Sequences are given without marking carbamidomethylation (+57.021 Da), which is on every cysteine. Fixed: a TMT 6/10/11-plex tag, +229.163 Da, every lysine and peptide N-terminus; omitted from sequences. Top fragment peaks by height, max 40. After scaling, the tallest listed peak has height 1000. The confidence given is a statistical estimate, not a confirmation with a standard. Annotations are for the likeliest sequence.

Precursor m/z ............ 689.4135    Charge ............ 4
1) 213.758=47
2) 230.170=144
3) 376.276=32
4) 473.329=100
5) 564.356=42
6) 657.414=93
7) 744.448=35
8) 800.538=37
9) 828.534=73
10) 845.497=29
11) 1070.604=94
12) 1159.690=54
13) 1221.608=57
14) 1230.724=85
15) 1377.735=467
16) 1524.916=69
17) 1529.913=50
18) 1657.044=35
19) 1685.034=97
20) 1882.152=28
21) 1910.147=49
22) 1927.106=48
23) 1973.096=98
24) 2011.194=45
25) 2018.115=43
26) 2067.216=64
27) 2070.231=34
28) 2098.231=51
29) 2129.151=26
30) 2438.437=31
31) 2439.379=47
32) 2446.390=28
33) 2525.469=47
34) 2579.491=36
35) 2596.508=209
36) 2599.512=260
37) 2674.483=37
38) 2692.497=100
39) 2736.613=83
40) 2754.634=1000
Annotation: 230.170: intact tag, 376.276: y1, 473.329: y2, 657.414: y4, 744.448: y5, 800.538: a4, 828.534: b4, 845.497: y6, 1070.604: y8, 1159.690: b7, 1230.724: b8, 1524.916: y10, 1657.044: a10, 1685.034: b10, 1882.152: a12, 1910.147: b12, 1927.106: y14, 2011.194: b13, 2070.231: a14, 2098.231: b14, 2438.437: y17, 2754.634: precursor
Assignment: SGPKPFSAPKPQTSPSPK
Confidence: very high, 99%
Next best: none in contention
Modified residues: only the fixed ones; Formula: C115[13C]16H212N26[15N]4O33; Protein's organism: Homo sapiens; Precursor neutral mass: 2753.625 Da; Order not fixed by the main ion series: G2-K4, P5-S7, P9-K10, P11-Q12, P15-S16

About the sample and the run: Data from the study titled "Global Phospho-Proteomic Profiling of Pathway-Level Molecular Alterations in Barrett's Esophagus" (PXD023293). The biological source of the sample is Homo sapiens. Conditions of this sample: material: esophageal biopsy; multiplexed: Barrett's esophagus, paired adjacent normal and non-Barrett's control biopsies. Proteins were cut into peptides with trypsin. Spectra from Q Exactive HF-X. Note that fragments of known charge are reported as if singly charged.